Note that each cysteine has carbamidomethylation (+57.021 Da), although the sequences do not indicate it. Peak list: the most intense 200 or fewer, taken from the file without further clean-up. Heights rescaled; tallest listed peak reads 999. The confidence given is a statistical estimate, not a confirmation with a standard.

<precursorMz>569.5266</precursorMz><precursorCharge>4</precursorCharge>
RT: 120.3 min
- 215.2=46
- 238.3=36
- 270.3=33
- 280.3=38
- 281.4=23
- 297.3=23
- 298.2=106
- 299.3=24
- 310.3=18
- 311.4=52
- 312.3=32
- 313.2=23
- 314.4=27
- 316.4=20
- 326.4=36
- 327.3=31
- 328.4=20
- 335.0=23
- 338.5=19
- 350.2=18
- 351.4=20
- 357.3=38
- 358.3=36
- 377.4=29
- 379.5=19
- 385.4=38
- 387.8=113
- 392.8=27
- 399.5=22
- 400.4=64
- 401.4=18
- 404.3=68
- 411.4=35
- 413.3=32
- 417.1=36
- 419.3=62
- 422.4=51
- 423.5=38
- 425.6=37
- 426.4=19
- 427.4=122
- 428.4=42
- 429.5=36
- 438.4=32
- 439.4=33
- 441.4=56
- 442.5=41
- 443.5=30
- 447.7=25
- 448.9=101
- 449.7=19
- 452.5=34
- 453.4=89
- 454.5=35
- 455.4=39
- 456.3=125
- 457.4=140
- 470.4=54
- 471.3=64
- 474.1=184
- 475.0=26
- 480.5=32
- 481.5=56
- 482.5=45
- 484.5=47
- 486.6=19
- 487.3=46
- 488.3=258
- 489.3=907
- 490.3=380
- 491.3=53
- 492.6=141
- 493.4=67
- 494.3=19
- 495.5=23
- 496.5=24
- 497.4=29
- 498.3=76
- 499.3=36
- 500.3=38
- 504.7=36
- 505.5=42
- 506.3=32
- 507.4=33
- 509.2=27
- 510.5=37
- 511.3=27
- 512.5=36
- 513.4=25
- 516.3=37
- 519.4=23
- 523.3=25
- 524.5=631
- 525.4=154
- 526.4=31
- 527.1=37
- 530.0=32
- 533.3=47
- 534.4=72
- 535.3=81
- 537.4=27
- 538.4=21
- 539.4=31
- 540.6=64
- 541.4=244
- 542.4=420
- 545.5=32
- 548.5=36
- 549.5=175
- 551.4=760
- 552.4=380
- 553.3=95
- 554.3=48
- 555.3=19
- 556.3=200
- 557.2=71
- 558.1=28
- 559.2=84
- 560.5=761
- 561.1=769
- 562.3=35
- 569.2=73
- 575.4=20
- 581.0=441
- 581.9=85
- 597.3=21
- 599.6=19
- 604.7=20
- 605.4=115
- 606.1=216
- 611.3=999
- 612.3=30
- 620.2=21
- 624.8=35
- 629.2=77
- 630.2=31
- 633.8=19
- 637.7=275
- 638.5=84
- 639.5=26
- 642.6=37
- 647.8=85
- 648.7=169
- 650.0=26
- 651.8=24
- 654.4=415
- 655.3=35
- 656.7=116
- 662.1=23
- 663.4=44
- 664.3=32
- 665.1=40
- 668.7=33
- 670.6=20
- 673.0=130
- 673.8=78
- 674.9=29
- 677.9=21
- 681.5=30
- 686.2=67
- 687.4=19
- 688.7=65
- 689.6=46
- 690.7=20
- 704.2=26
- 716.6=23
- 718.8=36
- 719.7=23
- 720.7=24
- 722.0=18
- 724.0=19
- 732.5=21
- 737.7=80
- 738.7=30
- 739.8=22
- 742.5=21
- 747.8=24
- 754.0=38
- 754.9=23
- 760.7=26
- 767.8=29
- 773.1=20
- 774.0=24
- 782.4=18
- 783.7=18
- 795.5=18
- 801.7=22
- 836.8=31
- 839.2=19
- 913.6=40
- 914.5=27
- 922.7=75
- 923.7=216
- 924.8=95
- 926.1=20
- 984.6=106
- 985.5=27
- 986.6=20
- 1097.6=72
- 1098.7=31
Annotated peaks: 298.2 -> b2-H2O | 387.8 -> y9+++ | 524.5 -> y8++ | 539.4 -> y4 | 549.5 -> b9-H2O++ | 559.2 -> b4 | 581.0 -> y9++ | 606.1 -> b10-H2O++ | 611.3 -> y15+++ | 637.7 -> y10++ | 654.4 -> y16+++ | 673.0 -> y11++
Best match: EWENN[Deamidated]KEALLTFMEQVHR
How sure: likely
Close rivals: EWENNKEALLTFMEQ[Deamidated]VHR, long shot; EWEN[Deamidated]NKEALLTFMEQVHR, long shot
The site of the modification is ambiguous.
Organism: Homo sapiens

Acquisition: Species of origin: Homo sapiens. Sample details: material: carotid atherosclerotic plaque tissue; clinical group: carotid atherosclerosis; method: SDS-PAGE in-gel tryptic digest, label-free LC-MS/MS; fraction: gel band 2. Enzymatic digestion was performed using trypsin. Fragmentation mode: CID. Fragment m/z values are accurate only to about 0.5.